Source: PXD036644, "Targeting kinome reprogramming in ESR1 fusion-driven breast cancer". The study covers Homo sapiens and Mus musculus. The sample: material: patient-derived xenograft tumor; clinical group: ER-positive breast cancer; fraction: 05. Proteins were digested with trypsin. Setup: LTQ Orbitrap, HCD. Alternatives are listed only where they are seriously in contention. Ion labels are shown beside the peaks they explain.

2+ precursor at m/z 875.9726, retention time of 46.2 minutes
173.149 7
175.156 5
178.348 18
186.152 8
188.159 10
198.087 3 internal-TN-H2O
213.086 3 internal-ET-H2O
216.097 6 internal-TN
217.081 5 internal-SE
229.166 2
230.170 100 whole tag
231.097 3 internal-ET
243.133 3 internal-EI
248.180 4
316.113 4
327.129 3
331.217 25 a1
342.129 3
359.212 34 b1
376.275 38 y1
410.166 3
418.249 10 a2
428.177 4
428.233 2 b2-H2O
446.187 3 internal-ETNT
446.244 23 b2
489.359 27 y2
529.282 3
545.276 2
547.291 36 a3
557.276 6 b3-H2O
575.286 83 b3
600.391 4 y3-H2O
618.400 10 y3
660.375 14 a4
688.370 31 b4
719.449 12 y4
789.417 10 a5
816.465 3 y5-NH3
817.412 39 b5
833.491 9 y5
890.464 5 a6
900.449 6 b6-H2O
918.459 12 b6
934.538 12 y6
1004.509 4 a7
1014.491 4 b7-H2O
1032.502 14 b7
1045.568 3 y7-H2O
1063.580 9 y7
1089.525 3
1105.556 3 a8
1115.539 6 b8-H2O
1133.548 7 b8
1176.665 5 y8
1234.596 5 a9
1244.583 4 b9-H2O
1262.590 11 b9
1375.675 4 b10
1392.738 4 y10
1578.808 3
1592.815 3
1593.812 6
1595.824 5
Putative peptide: (+229.16)-ESEIETNTELK(+229.16)
Reliability: almost certain, 99%
Theoretical neutral mass: 1749.9402 Da
Share of listed intensity explained: 87%
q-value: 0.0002
Protein match: Zinc finger protein 318 (ZNF318, Q5VUA4)
Location: 1772-1782
Protein's organism: Homo sapiens
Neutral mass: 1749.931 Da